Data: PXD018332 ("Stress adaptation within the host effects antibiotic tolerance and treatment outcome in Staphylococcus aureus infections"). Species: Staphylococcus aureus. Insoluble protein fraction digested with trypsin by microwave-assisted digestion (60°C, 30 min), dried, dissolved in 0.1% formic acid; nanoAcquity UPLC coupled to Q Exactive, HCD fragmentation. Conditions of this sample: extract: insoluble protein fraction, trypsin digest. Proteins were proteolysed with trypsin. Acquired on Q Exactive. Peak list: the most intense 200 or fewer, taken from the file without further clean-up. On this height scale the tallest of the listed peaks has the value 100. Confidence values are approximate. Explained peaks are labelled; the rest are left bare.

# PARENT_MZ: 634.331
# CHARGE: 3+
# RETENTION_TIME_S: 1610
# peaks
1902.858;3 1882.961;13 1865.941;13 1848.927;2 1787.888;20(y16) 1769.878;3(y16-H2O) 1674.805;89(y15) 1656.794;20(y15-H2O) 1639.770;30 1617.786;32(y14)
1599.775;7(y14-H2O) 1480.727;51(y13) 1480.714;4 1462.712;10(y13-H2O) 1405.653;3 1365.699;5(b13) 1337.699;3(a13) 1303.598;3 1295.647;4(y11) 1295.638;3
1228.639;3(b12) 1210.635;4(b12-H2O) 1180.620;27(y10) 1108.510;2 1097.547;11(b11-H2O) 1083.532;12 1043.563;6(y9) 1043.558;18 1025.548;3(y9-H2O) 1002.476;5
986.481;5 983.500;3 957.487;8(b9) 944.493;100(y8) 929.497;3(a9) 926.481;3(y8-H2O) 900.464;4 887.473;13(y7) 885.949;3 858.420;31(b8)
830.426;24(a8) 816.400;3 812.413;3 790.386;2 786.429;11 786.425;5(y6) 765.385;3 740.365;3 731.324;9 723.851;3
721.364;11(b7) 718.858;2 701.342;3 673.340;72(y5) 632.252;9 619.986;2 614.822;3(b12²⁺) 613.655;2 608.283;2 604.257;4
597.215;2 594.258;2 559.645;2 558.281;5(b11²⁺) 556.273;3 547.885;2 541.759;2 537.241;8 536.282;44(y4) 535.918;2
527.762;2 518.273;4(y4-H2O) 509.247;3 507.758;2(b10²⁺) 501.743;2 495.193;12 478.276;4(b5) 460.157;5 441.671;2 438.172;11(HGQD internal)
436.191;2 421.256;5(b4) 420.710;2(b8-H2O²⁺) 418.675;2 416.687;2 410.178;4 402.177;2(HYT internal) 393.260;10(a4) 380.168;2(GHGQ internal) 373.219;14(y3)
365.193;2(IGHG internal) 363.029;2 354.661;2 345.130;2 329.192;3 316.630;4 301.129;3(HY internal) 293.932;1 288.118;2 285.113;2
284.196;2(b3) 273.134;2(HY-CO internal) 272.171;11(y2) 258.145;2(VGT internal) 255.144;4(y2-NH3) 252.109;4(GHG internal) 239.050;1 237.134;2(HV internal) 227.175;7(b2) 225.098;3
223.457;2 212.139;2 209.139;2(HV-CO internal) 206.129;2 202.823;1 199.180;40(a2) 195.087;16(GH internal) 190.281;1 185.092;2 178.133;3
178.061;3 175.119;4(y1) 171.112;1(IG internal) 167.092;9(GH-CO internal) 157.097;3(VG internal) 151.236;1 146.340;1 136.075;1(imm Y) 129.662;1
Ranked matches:
1. LIGHGQDHVGTLHYTPR 0.99
Chemical formula: C84H129N27O24; Bond coverage: 16 of 16; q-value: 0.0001; Protein match: ATP-dependent Clp protease ATP-binding subunit ClpC (clpC, Q99W78); Taxon: Staphylococcus aureus; Observed mass: 1899.971 Da; Order not fixed by the main ion series: none